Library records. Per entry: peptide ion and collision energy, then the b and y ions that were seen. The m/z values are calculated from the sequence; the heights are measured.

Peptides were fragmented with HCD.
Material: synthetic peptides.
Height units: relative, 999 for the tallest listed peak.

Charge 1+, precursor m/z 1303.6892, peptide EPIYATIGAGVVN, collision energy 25
340.187=81 <b3>
503.250=124 <b4>
516.278=195 <y6>
574.287=402 <b5>
629.362=369 <y7>
675.335=634 <b6>
730.409=263 <y8>
788.419=891 <b7>
801.446=74 <y9>
845.440=445 <b8>
916.477=710 <b9>
964.510=84 <y10>
973.499=649 <b10>
1072.567=999 <b11>
1171.636=455 <b12>

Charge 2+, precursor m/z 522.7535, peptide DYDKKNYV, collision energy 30
118.086=126 <y1>
279.098=56 <b2>
281.150=54 <y2>
326.195=12 <y5^2+>
383.708=37 <y6^2+>
394.124=24 <b3>
465.240=194 <y7^2+>
523.287=999 <y4>
650.314=25 <b5>
651.382=43 <y5>
764.357=30 <b6>
766.409=104 <y6>

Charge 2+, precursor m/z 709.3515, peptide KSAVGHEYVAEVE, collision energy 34
148.060=888 <y1>
216.134=51 <b2>
247.129=973 <y2>
287.171=36 <b3>
290.664=55 <b6^2+>
355.185=442 <b7^2+>
376.171=24 <y3>
386.240=82 <b4>
436.717=999 <b8^2+>
443.261=51 <b5>
447.209=40 <y4>
486.251=835 <b9^2+>
521.769=971 <b10^2+>
546.277=16 <y5>
580.320=205 <b6>
586.291=854 <b11^2+>
635.825=82 <b12^2+>
709.363=594 <b7>
872.426=322 <b8>
971.495=321 <b9>
1042.532=300 <b10>
1171.574=445 <b11>
1270.643=21 <b12>
1289.601=13 <y12>

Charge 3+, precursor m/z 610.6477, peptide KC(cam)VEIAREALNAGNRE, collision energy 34
148.060=19 <y1>
289.133=77 <b2>
304.162=10 <y2>
330.657=4 <y6^2+>
387.199=3 <y7^2+>
388.201=21 <b3>
418.204=5 <y3>
429.237=10 <b7^2+>
475.226=50 <y4>
493.758=9 <b8^2+>
517.244=13 <b4>
529.277=24 <b9^2+>
546.263=59 <y5>
565.289=24 <y10^2+>
585.819=14 <b10^2+>
600.808=101 <y11^2+>
630.328=10 <b5>
642.840=15 <b11^2+>
657.350=223 <y12^2+>
660.306=95 <y6>
678.359=8 <b12^2+>
701.365=6 <b6>
721.871=350 <y13^2+>
763.891=15 <b14^2+>
771.405=693 <y14^2+>
773.390=32 <y7>
844.427=36 <y8>
851.420=999 <y15^2+>
973.470=27 <y9>

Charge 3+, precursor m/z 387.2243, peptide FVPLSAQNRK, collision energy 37
147.113=382 <y1>
247.144=70 <b2>
303.214=57 <y2>
308.680=89 <y5^2+>
352.196=116 <y6^2+>
408.738=48 <y7^2+>
417.257=63 <y3>
457.264=41 <y8^2+>
545.315=163 <y4>
616.353=270 <y5>
703.385=999 <y6>
816.469=364 <y7>

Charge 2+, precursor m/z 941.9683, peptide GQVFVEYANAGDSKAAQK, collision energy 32
147.113=64 <y1>
186.087=999 <b2>
275.171=60 <y2>
285.156=734 <b3>
346.208=170 <y3>
417.246=175 <y4>
432.224=286 <b4>
531.293=126 <b5>
545.341=60 <y5>
612.304=42 <y12^2+>
632.373=334 <y6>
660.335=72 <b6>
676.826=60 <y13^2+>
747.400=95 <y7>
799.894=80 <y15^2+>
804.421=310 <y8>
823.398=40 <b7>
875.458=199 <y9>
894.436=41 <b8>
989.501=296 <y10>
1060.538=423 <y11>
1079.516=53 <b10>
1223.601=416 <y12>
1352.644=404 <y13>
1451.713=278 <y14>
1598.781=123 <y15>

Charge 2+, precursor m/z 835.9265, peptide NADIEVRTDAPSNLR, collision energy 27
175.119=108 <y1>
186.087=59 <b2>
288.203=17 <y2>
301.114=45 <b3>
414.198=24 <b4>
515.275=17 <y9^2+>
543.241=32 <b5>
564.810=369 <y10^2+>
586.331=83 <y5>
629.331=28 <y11^2+>
642.309=15 <b6>
657.368=833 <y6>
685.873=999 <y12^2+>
692.329=11 <b13^2+>
743.386=94 <y13^2+>
748.871=17 <b14^2+>
772.395=38 <y7>
778.905=34 <y14^2+>
798.410=39 <b7>
873.442=74 <y8>
899.458=11 <b8>
1014.485=579 <b9>
1085.522=74 <b10>
1383.650=18 <b13>

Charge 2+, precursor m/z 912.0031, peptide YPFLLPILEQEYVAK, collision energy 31
147.113=91 <y1>
218.150=204 <y2>
261.123=542 <b2>
317.218=100 <y3>
408.192=737 <b3>
480.282=172 <y4>
490.258=3 <y8^2+>
521.276=591 <b4>
595.327=75 <y10^2+>
609.324=98 <y5>
634.360=227 <b5>
651.869=15 <y11^2+>
731.413=15 <b6>
737.383=103 <y6>
781.945=2 <y13^2+>
830.471=12 <y14^2+>
844.497=40 <b7>
866.425=97 <y7>
957.581=23 <b8>
979.509=114 <y8>
1086.623=27 <b9>
1092.594=39 <y9>
1189.646=999 <y10>
1214.682=12 <b10>
1302.730=188 <y11>
1343.725=29 <b11>
1415.814=62 <y12>
1506.788=8 <b12>
1562.883=48 <y13>